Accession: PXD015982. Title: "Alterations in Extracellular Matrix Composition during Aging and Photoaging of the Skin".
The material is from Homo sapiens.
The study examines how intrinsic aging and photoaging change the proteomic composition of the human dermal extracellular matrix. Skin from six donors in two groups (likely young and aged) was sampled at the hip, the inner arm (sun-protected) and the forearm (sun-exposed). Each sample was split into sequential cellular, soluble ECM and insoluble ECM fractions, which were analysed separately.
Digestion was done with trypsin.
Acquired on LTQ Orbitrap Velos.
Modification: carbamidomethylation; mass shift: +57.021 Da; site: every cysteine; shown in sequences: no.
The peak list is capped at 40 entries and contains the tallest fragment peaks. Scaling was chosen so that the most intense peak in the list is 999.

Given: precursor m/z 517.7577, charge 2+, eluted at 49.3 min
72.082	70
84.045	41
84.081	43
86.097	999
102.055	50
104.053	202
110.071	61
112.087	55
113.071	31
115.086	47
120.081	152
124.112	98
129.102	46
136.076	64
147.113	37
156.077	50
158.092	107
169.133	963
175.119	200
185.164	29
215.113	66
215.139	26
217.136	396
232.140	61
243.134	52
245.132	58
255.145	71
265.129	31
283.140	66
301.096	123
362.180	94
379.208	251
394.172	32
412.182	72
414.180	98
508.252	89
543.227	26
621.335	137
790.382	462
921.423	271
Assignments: no assignments
Peptide candidates: unassigned
Observed mass: 1033.501 Da